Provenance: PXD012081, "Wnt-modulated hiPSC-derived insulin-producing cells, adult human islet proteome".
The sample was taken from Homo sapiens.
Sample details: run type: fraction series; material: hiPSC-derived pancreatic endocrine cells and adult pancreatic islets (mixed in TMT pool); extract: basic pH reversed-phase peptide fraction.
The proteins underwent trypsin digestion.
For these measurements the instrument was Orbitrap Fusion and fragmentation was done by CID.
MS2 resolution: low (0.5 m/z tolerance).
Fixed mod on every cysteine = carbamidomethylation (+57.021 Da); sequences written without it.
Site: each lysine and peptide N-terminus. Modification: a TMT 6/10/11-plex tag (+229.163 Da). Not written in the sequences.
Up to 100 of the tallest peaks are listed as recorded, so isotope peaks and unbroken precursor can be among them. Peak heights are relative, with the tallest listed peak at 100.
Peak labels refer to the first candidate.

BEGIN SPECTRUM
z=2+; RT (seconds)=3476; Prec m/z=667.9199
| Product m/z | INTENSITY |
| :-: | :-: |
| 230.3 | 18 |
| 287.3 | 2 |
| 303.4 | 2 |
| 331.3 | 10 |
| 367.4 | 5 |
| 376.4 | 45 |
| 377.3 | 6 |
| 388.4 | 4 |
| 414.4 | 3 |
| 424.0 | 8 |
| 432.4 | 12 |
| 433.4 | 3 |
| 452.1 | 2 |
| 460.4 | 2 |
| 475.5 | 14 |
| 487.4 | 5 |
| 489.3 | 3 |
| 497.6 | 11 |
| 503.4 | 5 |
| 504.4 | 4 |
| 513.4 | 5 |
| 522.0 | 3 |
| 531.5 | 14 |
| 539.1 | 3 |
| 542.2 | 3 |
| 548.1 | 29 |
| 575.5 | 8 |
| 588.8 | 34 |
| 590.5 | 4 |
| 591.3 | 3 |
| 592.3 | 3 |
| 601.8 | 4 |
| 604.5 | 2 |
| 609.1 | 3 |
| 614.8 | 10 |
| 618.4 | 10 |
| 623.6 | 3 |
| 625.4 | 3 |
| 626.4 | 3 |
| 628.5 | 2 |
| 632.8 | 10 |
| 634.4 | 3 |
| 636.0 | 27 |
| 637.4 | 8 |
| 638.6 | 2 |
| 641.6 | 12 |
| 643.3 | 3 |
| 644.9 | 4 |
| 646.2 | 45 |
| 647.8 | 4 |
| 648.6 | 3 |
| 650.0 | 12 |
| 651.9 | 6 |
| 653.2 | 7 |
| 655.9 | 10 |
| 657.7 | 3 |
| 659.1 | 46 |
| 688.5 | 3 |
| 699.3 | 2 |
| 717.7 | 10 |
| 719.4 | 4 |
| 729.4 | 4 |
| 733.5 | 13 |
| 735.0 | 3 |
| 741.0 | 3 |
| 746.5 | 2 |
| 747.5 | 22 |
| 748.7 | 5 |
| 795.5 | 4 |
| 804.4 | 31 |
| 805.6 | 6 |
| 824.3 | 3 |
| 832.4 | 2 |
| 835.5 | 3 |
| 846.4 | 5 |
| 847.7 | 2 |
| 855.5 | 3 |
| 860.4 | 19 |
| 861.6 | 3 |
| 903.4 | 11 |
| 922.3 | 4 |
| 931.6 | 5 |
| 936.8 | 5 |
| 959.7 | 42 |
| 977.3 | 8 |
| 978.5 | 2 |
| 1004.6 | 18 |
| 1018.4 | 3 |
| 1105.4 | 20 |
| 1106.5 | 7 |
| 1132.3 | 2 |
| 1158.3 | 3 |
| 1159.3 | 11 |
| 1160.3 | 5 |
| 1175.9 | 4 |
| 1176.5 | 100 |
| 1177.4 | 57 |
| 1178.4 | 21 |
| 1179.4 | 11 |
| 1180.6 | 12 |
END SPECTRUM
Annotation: a1 (303.4) | b1 (331.3) | y1 (376.4) | y1 isotope (377.3) | b2-H2O (414.4) | b2 (432.4) | b2 isotope (433.4) | y2 (475.5) | b3-H2O (513.4) | b3 (531.5) | y3 (588.8) | b4 (618.4) | prec-H2O++ (659.1) | y4 (717.7) | b5 (747.5) | y5 (804.4) | y5 isotope (805.6) | b6 (860.4) | b6 isotope (861.6) | b7 (959.7) | y7 (1004.6)
Possible peptides:
1. TTVSELVK, probability 0.99
PTMs: only the fixed ones
Formula: C54[13C]8H109N11[15N]2O18
Backbone bonds with an ion: 7 of 7
Precursor neutral mass: 1333.825 Da